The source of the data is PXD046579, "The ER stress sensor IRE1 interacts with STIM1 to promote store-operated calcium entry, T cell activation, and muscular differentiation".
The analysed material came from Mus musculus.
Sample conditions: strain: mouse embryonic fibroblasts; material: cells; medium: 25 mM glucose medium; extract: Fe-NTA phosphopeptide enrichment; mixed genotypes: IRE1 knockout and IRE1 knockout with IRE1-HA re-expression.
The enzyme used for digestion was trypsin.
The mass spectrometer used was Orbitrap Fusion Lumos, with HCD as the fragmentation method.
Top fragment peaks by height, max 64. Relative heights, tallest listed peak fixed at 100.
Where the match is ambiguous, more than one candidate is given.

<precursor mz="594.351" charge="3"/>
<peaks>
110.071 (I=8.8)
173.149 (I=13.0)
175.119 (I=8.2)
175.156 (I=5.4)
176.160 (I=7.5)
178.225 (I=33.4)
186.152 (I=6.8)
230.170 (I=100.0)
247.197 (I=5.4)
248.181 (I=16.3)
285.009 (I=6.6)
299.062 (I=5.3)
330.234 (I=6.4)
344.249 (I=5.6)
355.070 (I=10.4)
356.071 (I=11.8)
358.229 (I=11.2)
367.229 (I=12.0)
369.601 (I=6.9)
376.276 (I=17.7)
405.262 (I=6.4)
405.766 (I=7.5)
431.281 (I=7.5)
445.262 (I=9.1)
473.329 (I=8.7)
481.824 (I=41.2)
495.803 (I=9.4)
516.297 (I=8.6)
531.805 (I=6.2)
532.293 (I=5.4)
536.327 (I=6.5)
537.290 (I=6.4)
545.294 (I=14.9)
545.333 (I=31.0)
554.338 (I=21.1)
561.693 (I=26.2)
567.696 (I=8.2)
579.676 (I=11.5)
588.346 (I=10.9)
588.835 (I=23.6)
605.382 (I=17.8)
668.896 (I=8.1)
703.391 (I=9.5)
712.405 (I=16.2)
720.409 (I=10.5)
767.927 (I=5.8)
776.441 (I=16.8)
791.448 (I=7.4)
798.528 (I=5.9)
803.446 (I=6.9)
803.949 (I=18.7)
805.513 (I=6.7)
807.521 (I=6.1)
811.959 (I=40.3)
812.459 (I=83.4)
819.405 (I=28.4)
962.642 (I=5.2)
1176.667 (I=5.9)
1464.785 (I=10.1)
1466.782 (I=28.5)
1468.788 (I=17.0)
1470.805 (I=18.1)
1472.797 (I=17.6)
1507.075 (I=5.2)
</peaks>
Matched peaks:
| m/z | ion |
|---|---|
| 230.170 | cleaved tag |
| 330.234 | a1 |
| 358.229 | b1 |
| 376.276 | y1 |
| 445.262 | b2 |
| 481.824 | y4^2 |
| 532.293 | b3 |
| 588.346 | p-H2O^3 |
| 668.896 | y8^2 |
| 703.391 | b9^2 |
| 712.405 | y9^2 |
| 819.405 | b6 |
| 962.642 | y4 |
Best match: (tmt)-QSSTADTQK(tmt)K(tmt) (80%) / (tmt)-K(tmt)QSSTADTQK(tmt) (20%)
Different peptides fit this precursor.
Neutral mass: 1780.031 Da